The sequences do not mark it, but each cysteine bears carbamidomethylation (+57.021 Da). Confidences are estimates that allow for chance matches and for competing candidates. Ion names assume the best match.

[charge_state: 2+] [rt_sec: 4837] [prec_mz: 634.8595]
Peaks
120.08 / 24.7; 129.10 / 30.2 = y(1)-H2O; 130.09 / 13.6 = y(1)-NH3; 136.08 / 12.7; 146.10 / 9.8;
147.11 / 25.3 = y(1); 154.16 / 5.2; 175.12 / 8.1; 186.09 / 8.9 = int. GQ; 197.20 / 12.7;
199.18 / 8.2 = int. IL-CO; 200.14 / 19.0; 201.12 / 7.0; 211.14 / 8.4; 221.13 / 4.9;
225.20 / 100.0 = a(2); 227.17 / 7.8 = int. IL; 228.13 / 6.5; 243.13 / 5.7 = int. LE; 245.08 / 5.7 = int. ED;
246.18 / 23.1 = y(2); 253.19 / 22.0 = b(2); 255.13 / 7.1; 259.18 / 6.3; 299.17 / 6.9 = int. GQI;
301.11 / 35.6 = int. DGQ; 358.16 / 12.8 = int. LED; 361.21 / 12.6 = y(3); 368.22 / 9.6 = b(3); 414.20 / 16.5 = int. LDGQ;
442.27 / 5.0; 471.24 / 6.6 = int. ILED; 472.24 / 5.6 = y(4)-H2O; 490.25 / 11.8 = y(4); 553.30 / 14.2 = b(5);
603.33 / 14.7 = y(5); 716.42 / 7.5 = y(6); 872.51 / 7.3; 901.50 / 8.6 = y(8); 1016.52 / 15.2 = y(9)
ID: [+26.0157]-ILDGQILEDVK
Match confidence: 0.90
Mods: an acetaldehyde adduct on the N-terminus
Error: +1.6 ppm
Explained intensity: 75%
Bond coverage: 8 of 10
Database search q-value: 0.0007
Source protein: ABC transporter, ATP-binding protein (TDE_1852, Q73LL0)

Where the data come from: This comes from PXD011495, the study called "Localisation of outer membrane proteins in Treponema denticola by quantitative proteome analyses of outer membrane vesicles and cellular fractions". The sample analysed here came from Treponema denticola ATCC 35405. The sample: strain: ATCC 35405. Digested with trypsin. Instrument of acquisition: Q Exactive.